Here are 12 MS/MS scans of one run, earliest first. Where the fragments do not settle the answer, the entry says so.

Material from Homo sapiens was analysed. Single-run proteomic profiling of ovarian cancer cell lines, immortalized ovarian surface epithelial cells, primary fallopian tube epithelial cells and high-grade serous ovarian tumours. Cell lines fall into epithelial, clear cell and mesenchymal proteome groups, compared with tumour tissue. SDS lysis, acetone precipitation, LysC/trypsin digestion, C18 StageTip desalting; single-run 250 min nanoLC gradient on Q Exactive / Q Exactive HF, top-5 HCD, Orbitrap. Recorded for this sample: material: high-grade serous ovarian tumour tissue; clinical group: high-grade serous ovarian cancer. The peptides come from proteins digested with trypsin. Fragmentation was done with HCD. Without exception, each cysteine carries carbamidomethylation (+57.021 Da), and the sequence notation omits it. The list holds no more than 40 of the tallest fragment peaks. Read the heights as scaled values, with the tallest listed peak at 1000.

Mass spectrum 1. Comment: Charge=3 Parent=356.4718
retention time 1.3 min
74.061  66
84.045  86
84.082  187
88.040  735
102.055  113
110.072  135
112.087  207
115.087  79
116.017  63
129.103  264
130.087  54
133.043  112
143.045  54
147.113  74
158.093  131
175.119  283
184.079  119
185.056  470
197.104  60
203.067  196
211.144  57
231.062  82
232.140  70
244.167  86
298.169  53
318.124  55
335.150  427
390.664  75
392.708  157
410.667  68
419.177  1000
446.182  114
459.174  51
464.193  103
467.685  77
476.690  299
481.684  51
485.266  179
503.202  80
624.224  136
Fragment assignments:
y1 +R: 175.119
y2 +C: 335.150
y3 +E: 464.193
y4 +C: 624.224
y5^2 +R: 390.664
y6^2 +G: 419.177
y7^2 +D: 476.690
b2 +DD: 231.062
y1-NH3: 158.093
y2-NH3: 318.124
y3-H2O: 446.182
y6-NH3^2: 410.667
y7-H2O^2: 467.685
a1: 88.040
a2: 203.067
internal GRCE: 503.202
E-H2O immonium: 84.045
E immonium: 102.055
R-NH3 immonium: 112.087
C(cam) immonium: 133.043
Sequences that fit:
#1 DDGRCECR | firm, 99%

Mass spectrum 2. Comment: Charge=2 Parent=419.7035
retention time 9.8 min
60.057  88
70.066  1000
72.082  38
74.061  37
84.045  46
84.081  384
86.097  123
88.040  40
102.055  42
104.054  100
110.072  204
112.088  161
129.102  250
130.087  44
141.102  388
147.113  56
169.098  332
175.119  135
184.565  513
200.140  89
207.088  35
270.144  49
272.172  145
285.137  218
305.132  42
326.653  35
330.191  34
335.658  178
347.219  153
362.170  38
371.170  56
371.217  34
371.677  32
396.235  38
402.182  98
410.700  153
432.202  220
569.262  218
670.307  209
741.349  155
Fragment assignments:
y1 +R: 175.119
y2 +P: 272.172
y3 +C: 432.202
y4 +H: 569.262
y4^2: 285.137
y5 +T: 670.307
y5^2: 335.658
y6 +A: 741.349
b2 +PA: 169.098
b3 +T: 270.144
y5-H2O^2: 326.653
y6-H2O^2: 362.170
a2: 141.102
parent-H2O^2: 410.700
P immonium: 70.066
T immonium: 74.061
H immonium: 110.072
R-NH3 immonium: 112.088
Sequences that fit:
#1 PATHCPR | firm, 99%

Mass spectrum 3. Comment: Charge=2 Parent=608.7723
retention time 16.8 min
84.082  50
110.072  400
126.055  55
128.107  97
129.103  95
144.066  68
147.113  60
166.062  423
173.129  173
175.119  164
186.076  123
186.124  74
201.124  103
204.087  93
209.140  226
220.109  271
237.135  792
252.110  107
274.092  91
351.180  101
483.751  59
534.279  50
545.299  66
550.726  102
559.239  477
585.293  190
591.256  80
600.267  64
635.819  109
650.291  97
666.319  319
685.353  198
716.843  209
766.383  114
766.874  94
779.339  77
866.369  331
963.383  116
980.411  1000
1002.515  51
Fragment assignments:
y1 +R: 175.119
y5: 650.291
y6 +E: 779.339
y7 +S: 866.369
y8 +N: 980.411
y9^2 +H: 559.239
b2 +VH: 237.135
b3 +N: 351.180
y8-NH3: 963.383
y9-NH3^2: 550.726
a2: 209.140
parent-NH3^2: 600.267
internal HN: 252.110
H immonium: 110.072
Sequences that fit:
#1 VHNSEENTMR | firm, 99%

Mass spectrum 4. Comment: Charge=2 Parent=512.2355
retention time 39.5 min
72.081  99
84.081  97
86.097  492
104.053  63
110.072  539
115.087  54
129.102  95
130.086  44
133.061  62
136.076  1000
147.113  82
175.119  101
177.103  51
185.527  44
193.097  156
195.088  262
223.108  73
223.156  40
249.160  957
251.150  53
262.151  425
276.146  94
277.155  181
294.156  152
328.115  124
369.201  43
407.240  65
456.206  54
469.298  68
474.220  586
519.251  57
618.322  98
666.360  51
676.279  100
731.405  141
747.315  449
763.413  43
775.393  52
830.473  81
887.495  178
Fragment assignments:
y1 +K: 147.113
y4 +PDD: 474.220
y6 +SD: 676.279
y7 +A: 747.315
b2 +YI: 277.155
y1-H2O: 129.102
y1-NH3: 130.086
y4-H2O: 456.206
a2: 249.160
internal DPD: 328.115
K-NH3 immonium: 84.081
L/I immonium: 86.097
Y immonium: 136.076
Sequences that fit:
#1 YIASDPDDK | firm, 98%

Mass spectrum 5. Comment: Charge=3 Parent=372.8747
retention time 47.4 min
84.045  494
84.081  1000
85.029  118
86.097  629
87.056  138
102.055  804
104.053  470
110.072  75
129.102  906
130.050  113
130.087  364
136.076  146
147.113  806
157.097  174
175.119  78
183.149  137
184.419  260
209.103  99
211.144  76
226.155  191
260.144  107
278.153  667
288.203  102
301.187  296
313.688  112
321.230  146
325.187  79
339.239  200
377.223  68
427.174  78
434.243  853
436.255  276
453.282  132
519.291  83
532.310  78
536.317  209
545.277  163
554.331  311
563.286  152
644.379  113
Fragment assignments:
y1 +K: 147.113
y2 +M: 278.153
y3 +V: 377.223
y4 +G: 434.243
y5 +E: 563.286
b2 +KP: 226.155
b3 +L: 339.239
b4 +N: 453.282
b5 +T: 554.331
y1-H2O: 129.102
y1-NH3: 130.087
y2-H2O: 260.144
y5-H2O: 545.277
b3-H2O: 321.230
b4-NH3: 436.255
b5-H2O: 536.317
internal GV: 157.097
internal PL-CO: 183.149
internal PL: 211.144
internal PLN: 325.187
E-H2O immonium: 84.045
K-NH3 immonium: 84.081
L/I immonium: 86.097
N immonium: 87.056
E immonium: 102.055
M immonium: 104.053
Sequences that fit:
#1 KPLNTEGVMK | firm, 99%

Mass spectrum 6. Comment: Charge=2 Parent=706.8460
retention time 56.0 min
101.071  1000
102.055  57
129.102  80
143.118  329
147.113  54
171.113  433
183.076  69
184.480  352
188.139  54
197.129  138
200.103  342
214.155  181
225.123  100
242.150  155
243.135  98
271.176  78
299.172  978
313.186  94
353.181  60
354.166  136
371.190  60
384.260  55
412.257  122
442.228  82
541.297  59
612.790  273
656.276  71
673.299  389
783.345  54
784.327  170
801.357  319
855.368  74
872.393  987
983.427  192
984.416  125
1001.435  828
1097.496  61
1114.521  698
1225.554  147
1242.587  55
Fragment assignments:
y1 +K: 147.113
b7: 872.393
b8 +E: 1001.435
y1-H2O: 129.102
b7-NH3: 855.368
b8-H2O: 983.427
b8-NH3: 984.416
internal QLE-H2O: 353.181
internal QLE: 371.190
internal QLEA: 442.228
Q immonium: 101.071
E immonium: 102.055
Sequences that fit:
#1 (ac)-QQLEAEMEHKK | tentative, 40%

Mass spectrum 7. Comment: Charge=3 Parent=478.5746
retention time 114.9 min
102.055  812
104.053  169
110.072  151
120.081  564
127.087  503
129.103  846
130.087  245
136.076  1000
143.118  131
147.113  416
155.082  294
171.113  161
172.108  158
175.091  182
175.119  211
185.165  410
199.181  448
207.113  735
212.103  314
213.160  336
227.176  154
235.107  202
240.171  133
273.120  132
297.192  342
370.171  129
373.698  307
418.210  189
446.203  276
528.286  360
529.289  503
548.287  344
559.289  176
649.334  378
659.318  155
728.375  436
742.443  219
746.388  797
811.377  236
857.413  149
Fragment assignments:
y1 +K: 147.113
y5: 548.287
y6 +T: 649.334
y7 +P: 746.388
y7^2: 373.698
b2 +AY: 235.107
b5 +GPG: 446.203
b6 +I: 559.289
y1-H2O: 129.103
y1-NH3: 130.087
y7-H2O: 728.375
y8-H2O: 857.413
a2: 207.113
a5: 418.210
internal GP-CO: 127.087
internal GI-CO: 143.118
internal GP: 155.082
internal GI: 171.113
internal GPG: 212.103
internal TGN: 273.120
internal PTGN: 370.171
E immonium: 102.055
M immonium: 104.053
Y immonium: 136.076
Sequences that fit:
#1 AYGPGIEPTGNMVK | firm, 99%

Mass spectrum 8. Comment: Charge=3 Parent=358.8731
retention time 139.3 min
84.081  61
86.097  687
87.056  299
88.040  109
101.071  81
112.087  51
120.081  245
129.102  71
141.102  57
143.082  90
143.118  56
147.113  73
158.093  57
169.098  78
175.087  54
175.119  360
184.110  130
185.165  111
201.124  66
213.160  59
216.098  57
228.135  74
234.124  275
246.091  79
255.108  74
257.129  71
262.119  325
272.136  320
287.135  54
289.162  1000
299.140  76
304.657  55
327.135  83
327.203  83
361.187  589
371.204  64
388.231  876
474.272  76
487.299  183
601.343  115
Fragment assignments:
y1 +R: 175.119
y2 +N: 289.162
y3 +V: 388.231
y4 +V: 487.299
y5 +N: 601.343
b2 +NF: 262.119
b3 +V: 361.187
b4 +I: 474.272
y1-NH3: 158.093
y2-NH3: 272.136
y3-NH3: 371.204
a1: 87.056
a2: 234.124
internal VI-CO: 185.165
internal VI: 213.160
internal IN: 228.135
internal VIN: 327.203
L/I immonium: 86.097
R-NH3 immonium: 112.087
F immonium: 120.081
Sequences that fit:
#1 NFVINVVNR | firm, 99%

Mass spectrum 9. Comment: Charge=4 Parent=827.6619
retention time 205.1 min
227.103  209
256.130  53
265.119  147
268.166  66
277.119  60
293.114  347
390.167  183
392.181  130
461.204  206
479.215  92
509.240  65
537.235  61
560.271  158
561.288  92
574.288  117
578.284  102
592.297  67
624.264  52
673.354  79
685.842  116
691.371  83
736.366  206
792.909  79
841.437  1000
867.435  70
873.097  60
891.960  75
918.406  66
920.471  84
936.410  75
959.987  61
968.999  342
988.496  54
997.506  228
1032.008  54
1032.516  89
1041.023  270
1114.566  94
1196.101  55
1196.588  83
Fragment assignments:
y13^2: 685.842
y14^2 +T: 736.366
y15^2 +L: 792.909
y16^2 +P: 841.437
y16^3: 561.288
y17^2 +T: 891.960
y18^2 +G: 920.471
y19^2 +P: 968.999
y20^2 +G: 997.506
y21^2 +S: 1041.023
y22^2 +F: 1114.566
y23^2 +Y: 1196.101
y25^3 +PE: 873.097
b2 +YE: 293.114
b3 +V: 392.181
b4 +S: 479.215
b5 +V: 578.284
b6 +I: 691.371
y19-H2O^2: 959.987
y20-H2O^2: 988.496
y21-H2O^2: 1032.008
y21-NH3^2: 1032.516
b4-H2O: 461.204
b5-H2O: 560.271
b6-H2O: 673.354
a2: 265.119
internal PE: 227.103
internal PGT: 256.130
internal PEY: 390.167
internal PEYF: 537.235
internal PEYFS: 624.264
Sequences that fit:
#1 YEVSVIPEYFSGPGTPLTGNAATEEVRGNPR | firm, 99%

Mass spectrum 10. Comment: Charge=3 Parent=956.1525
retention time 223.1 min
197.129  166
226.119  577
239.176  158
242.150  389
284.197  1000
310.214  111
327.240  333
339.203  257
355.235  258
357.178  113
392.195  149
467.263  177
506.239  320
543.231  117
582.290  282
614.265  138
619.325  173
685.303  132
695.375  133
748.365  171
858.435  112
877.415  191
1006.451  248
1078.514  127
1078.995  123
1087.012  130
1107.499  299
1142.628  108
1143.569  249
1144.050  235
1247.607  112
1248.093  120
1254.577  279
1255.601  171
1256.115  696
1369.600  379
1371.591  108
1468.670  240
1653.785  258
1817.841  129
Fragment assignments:
y3 +NMK: 392.195
y4 +N: 506.239
y5 +I: 619.325
y6 +E: 748.365
y7 +E: 877.415
y8 +E: 1006.451
y9 +T: 1107.499
y10 +F: 1254.577
y11 +D: 1369.600
y11^2: 685.303
y12 +V: 1468.670
y14 +GK: 1653.785
y18^2: 1087.012
y19^2 +I: 1143.569
y21^2 +PQ: 1256.115
b3 +LGL: 284.197
b4 +A: 355.235
y18-NH3^2: 1078.514
y21-NH3^2: 1247.607
a4: 327.240
internal PQ: 226.119
internal QI: 242.150
internal PQI: 339.203
internal IQD: 357.178
internal PQIQ: 467.263
internal PQIQD: 582.290
internal PQIQDL: 695.375
Sequences that fit:
#1 LGLAPQIQDLYGKVDFTEEEINNMK selected as M+1 | good, 90%

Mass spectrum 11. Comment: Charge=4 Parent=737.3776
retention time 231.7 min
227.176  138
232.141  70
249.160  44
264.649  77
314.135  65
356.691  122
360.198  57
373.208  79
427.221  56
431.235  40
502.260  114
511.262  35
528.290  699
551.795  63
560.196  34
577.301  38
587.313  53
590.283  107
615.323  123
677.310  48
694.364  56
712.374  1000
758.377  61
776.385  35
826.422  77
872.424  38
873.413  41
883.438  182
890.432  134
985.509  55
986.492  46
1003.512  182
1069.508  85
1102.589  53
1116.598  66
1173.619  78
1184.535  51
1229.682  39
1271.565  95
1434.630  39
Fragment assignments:
y2 +GR: 232.141
y3 +Q: 360.198
y4 +A: 431.235
y5 +P: 528.290
y5^2: 264.649
y6 +S: 615.323
y7 +P: 712.374
y7^2: 356.691
y8 +N: 826.422
y9 +G: 883.438
y11 +GE: 1069.508
y12 +D: 1184.535
y13 +S: 1271.565
y14 +Y: 1434.630
b2 +LI: 227.176
b10: 1116.598
b11 +L: 1229.682
y5-NH3: 511.262
y7-H2O: 694.364
internal PDT: 314.135
internal IPDT: 427.221
internal PDTLY: 590.283
Sequences that fit:
#1 LIPDTLYSVNLVALYSDGEGNPSPAQGR | firm, 99%

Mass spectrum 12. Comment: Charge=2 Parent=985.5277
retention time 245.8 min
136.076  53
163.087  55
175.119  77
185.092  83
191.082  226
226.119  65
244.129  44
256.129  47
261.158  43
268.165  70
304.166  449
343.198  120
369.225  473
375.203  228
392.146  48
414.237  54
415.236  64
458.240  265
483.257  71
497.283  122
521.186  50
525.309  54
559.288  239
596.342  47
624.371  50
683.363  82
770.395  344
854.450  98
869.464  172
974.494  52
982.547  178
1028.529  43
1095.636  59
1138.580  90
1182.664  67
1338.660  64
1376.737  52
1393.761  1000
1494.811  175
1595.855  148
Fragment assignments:
y1 +R: 175.119
y3 +PP: 369.225
y4 +Q: 497.283
y5 +W: 683.363
y6 +S: 770.395
y7 +V: 869.464
y8 +L: 982.547
y9 +L: 1095.636
y10 +S: 1182.664
y12 +PN: 1393.761
y13 +T: 1494.811
y14 +T: 1595.855
b1 +(carb)-F: 191.082
b2 +L: 304.166
b3 +A: 375.203
y12-NH3: 1376.737
b4-H2O: 458.240
b5-H2O: 559.288
a1: 163.087
internal QP: 226.119
internal PNSLLV: 624.371
Sequences that fit:
#1 (carb)-FLATTPNSLLVSWQPPR | firm, 99%